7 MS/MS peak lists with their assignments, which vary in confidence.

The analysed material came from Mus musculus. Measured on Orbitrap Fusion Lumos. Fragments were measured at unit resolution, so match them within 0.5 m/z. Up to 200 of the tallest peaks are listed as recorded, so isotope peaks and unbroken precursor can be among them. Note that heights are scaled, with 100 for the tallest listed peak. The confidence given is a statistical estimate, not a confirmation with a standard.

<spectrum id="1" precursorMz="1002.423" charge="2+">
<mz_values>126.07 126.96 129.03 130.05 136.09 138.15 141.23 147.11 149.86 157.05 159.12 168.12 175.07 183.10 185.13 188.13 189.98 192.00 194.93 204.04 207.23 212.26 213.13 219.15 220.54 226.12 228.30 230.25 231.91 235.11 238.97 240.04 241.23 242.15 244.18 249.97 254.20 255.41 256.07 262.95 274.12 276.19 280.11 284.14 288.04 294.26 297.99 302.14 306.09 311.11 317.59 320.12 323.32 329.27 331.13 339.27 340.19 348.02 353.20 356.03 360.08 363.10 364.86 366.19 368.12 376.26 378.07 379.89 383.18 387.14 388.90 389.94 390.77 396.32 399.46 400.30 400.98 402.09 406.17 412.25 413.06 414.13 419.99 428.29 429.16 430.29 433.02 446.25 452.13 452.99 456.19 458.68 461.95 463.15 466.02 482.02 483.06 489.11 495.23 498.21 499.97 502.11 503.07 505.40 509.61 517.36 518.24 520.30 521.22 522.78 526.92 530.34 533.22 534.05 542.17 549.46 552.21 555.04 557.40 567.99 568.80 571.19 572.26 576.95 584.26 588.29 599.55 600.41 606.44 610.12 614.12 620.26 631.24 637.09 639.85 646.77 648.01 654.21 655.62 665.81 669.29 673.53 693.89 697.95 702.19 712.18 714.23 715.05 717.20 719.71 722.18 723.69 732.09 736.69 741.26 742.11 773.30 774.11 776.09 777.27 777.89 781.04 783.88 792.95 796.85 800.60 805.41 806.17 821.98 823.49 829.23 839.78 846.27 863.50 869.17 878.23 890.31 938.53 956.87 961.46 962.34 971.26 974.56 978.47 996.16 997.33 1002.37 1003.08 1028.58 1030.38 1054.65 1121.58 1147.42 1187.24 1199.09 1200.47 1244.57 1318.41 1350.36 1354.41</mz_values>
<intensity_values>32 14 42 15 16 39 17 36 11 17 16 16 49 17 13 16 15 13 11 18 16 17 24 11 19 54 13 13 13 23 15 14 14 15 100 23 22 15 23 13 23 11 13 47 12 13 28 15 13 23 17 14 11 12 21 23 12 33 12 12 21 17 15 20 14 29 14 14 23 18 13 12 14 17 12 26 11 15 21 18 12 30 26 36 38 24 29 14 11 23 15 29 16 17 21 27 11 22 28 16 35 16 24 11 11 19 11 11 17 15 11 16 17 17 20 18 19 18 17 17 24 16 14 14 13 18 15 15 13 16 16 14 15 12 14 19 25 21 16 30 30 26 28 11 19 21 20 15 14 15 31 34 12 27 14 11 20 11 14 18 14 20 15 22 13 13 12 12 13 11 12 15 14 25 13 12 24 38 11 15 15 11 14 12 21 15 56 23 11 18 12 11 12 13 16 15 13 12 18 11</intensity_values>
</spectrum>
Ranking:
- QPS(ph)SLC(cam)HTPYPSAS(ph)RR (leaning)
- QPSS(ph)LC(cam)HTPYPSAS(ph)RR (doubtful)
Observed mass: 2002.831 Da
Assignments (top candidate): 175.07: y1, 331.13: y2, 498.21: y3, 938.53: y15^2+, 226.12: b2, 890.31: b7, 400.30: y3-98, 463.15: b4-17, 495.23: b5-98, 452.13: a4, 136.09: immonium Y

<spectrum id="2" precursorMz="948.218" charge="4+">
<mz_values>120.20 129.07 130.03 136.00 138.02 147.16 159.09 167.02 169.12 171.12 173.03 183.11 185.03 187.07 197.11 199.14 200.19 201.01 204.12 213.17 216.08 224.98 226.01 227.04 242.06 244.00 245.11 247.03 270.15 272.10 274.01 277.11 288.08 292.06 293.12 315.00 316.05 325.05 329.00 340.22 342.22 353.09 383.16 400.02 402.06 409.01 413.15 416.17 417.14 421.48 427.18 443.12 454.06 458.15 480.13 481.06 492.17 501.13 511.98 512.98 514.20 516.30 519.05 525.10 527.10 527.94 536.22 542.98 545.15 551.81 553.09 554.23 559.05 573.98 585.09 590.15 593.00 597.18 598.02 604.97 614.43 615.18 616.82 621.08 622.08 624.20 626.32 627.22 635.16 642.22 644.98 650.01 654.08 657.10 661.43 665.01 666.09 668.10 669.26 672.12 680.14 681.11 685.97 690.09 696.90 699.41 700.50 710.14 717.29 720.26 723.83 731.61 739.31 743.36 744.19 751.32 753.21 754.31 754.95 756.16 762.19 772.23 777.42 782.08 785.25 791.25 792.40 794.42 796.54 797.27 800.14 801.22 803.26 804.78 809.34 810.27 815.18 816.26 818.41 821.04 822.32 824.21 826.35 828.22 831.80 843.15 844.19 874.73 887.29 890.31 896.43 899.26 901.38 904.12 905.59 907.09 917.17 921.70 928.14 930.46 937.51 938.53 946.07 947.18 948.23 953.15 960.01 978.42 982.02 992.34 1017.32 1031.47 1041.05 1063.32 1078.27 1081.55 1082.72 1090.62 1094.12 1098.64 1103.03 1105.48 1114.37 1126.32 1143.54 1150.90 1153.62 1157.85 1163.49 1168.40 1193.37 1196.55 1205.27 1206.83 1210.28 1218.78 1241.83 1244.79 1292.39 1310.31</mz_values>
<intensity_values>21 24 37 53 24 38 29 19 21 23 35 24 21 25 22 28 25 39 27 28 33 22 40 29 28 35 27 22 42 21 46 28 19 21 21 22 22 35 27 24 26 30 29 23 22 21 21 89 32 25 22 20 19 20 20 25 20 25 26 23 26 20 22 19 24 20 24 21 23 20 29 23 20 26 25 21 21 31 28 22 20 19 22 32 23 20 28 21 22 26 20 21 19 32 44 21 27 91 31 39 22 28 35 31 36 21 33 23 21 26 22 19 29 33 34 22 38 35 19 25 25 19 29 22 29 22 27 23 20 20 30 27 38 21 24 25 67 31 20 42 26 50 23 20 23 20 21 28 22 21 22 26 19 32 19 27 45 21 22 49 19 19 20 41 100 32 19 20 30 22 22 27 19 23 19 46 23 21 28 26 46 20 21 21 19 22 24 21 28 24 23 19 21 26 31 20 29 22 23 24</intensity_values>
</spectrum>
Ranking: no peptide assigned
Observed mass: 3788.843 Da

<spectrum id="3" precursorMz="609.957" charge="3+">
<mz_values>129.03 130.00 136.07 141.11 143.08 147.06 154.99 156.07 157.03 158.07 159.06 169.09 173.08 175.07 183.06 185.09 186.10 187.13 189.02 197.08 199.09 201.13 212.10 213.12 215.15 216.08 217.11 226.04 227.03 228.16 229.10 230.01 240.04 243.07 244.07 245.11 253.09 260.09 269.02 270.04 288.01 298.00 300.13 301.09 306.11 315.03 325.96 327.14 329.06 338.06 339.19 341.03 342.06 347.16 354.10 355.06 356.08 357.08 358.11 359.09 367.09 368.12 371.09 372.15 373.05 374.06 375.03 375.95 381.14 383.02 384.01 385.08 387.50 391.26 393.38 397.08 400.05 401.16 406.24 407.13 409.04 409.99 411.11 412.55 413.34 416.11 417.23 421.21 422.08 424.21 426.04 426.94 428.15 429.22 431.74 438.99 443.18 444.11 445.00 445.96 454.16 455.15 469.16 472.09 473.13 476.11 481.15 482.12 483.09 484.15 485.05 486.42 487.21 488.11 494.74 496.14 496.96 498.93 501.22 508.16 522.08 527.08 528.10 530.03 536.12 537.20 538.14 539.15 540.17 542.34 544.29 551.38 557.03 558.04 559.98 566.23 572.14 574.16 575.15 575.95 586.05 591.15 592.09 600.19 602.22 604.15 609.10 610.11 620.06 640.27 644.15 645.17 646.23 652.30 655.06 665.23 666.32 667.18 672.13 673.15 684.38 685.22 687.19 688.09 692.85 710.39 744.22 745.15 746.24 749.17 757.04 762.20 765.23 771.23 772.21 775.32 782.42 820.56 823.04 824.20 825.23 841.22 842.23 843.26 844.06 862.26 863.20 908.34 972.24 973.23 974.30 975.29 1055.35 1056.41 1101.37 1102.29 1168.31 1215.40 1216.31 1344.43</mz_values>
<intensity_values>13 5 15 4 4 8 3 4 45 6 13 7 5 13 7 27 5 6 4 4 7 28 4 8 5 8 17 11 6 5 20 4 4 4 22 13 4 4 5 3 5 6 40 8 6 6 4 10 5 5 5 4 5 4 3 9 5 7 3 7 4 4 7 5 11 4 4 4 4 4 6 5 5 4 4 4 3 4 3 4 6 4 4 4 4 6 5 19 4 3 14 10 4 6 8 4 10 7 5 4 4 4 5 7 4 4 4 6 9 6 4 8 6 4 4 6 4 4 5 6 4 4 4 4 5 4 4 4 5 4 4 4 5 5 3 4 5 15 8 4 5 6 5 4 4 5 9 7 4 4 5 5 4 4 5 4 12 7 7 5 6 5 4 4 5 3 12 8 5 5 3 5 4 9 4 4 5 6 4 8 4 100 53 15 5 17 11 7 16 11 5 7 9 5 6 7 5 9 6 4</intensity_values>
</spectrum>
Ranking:
- Y(ph)LELGNATLLCTDPPK (fairly confident)
Formula: C78H127N18O28PS
Calculated monoisotopic mass: 1826.8526 Da
Backbone bonds with an ion: 7 of 15
From protein: H-2 class I histocompatibility antigen, D-P alpha chain (H2-D1, P14427)
Observed mass: 1826.849 Da
Assignments: 147.06: y1, 244.07: y2, 357.08: b2, 300.13: b4^2+, 421.21: b7^2+, 1055.35: b9, 744.22: b13^2+, 129.03: y1-18, 226.04: y2-18, 841.22: b7 or b15^2+, 1056.41: b9 iso1

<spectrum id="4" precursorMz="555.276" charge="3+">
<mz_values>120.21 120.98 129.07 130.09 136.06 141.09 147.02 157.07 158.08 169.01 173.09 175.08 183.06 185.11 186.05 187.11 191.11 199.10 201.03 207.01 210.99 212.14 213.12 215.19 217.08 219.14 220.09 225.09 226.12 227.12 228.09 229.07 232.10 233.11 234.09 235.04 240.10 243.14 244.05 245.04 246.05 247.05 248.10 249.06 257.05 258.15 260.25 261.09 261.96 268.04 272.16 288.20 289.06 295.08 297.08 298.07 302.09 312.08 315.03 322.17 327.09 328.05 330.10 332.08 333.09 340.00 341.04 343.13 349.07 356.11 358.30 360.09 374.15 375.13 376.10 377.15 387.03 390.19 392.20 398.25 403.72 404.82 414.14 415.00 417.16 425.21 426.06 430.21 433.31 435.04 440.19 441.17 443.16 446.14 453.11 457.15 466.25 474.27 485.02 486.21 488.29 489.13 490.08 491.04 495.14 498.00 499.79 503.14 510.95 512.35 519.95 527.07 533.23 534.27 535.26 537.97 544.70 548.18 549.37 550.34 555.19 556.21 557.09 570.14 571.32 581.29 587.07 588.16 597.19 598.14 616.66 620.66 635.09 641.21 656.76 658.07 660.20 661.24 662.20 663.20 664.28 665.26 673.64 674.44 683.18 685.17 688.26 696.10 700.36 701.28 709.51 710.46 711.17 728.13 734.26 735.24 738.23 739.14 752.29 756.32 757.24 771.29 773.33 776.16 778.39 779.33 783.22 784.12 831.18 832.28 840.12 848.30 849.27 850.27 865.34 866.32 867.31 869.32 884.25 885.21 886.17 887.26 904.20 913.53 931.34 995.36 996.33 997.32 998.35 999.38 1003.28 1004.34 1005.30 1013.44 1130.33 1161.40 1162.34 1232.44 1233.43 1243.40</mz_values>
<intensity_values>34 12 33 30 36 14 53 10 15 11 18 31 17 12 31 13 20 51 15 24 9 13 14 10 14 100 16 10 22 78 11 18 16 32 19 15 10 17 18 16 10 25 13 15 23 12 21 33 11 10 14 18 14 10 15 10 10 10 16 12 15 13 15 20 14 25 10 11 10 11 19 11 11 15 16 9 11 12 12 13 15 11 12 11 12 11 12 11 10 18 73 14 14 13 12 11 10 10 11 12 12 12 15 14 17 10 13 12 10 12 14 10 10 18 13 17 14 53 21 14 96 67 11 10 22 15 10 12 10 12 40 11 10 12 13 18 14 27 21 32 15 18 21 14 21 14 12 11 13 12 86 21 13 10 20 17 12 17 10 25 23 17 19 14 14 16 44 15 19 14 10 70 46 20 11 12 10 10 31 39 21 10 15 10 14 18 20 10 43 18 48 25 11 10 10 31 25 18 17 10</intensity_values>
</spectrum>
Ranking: unassigned
Observed mass: 1662.806 Da

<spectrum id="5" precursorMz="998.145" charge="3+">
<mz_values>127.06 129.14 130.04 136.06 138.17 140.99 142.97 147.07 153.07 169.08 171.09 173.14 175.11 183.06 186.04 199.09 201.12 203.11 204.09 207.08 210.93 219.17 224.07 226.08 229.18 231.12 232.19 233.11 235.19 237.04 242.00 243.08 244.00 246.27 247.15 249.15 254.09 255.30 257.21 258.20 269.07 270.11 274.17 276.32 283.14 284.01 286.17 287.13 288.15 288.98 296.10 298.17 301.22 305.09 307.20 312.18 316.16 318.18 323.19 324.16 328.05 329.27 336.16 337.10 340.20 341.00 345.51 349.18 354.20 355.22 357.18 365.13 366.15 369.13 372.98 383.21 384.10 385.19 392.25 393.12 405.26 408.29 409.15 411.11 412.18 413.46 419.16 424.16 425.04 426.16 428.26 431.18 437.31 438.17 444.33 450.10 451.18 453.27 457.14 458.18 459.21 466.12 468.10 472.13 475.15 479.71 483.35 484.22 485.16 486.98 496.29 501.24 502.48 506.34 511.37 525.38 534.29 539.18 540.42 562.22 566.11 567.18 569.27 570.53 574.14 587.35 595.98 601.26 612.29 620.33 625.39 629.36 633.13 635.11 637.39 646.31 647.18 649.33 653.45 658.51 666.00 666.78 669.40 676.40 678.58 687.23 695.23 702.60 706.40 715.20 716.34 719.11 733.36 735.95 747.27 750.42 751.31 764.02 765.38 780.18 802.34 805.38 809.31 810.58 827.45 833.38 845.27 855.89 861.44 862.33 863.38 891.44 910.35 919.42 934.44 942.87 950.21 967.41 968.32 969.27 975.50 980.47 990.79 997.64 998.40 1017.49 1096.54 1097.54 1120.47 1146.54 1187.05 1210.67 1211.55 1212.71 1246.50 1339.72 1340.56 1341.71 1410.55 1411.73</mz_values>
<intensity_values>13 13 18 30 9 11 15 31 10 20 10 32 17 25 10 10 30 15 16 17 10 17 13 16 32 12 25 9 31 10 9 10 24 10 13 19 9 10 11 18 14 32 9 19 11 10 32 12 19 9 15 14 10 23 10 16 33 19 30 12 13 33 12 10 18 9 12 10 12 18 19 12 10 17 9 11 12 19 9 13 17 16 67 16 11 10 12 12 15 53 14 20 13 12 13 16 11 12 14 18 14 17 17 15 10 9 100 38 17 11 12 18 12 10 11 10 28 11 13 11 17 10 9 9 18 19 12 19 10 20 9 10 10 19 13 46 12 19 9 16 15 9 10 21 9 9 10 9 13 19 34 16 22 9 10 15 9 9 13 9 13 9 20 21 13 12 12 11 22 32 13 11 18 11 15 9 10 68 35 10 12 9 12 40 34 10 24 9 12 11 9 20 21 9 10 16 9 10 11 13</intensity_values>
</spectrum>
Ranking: no peptide assigned
Observed mass: 2991.413 Da

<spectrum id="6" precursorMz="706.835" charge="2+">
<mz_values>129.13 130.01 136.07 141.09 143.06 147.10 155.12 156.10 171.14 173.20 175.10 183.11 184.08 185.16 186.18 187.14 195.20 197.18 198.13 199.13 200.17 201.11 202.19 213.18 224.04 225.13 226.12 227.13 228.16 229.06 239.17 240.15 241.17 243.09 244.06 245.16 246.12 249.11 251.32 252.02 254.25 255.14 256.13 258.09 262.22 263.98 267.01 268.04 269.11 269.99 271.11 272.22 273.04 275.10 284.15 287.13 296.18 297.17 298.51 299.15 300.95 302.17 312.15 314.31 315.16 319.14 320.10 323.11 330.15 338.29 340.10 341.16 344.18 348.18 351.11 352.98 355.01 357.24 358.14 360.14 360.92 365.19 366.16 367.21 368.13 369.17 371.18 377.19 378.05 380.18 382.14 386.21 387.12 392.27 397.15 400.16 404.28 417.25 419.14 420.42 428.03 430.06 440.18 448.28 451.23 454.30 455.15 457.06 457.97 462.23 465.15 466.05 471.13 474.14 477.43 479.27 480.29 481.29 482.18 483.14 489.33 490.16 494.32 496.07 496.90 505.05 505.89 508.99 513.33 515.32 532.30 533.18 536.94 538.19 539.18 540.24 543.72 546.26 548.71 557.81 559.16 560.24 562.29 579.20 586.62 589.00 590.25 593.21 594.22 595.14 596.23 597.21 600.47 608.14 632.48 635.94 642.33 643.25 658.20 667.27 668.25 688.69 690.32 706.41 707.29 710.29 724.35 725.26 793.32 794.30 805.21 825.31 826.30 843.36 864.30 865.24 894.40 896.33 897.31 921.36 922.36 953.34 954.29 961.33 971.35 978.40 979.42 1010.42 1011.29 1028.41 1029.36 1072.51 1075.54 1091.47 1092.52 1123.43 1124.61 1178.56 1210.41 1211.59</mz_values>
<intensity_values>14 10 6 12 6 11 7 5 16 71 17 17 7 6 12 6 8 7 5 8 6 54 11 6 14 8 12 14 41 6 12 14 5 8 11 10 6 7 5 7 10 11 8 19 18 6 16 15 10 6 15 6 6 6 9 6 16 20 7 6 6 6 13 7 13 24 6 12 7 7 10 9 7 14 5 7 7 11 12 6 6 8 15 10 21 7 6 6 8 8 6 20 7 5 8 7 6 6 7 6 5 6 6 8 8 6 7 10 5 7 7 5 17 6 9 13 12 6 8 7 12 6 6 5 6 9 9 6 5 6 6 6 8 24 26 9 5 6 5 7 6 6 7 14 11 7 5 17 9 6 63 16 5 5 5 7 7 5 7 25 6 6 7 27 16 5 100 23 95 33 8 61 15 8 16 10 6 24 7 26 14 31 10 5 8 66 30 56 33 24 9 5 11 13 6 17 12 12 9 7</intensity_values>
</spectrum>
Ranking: not identified
Observed mass: 1411.655 Da

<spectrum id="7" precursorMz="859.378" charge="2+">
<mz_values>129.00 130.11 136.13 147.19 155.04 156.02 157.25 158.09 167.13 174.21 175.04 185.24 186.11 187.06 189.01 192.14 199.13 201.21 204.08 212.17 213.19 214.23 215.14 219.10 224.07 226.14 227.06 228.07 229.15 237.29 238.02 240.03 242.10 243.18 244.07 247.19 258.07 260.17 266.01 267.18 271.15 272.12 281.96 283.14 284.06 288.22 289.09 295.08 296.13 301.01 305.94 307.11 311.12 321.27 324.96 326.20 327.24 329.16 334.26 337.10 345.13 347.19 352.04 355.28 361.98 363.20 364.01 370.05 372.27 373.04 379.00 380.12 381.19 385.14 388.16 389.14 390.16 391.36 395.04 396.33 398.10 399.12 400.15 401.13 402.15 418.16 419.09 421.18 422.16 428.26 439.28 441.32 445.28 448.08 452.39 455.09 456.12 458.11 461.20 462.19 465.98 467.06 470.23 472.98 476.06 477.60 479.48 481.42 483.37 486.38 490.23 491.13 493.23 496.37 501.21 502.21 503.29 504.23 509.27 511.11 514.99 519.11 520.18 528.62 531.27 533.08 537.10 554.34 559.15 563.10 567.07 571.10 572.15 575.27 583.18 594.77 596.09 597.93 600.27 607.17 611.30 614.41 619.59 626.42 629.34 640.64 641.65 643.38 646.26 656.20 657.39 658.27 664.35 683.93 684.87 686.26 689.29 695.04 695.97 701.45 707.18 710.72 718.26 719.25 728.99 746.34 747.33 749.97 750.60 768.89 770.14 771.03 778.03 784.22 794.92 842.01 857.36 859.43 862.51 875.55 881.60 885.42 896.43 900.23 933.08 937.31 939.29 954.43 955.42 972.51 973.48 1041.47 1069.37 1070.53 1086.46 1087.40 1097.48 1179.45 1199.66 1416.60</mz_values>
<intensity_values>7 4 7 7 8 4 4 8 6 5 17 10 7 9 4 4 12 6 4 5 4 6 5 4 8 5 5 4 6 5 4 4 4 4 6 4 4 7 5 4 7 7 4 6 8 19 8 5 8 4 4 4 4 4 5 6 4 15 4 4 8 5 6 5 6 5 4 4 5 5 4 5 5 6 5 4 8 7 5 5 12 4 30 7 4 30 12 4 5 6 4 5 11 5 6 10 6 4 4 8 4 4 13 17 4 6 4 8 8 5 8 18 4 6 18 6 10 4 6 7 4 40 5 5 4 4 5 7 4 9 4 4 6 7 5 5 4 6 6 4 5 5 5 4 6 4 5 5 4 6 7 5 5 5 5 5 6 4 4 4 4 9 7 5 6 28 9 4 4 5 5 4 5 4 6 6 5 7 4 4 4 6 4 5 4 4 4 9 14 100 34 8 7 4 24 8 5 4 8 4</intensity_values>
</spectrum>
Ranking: no confident match
Observed mass: 1716.741 Da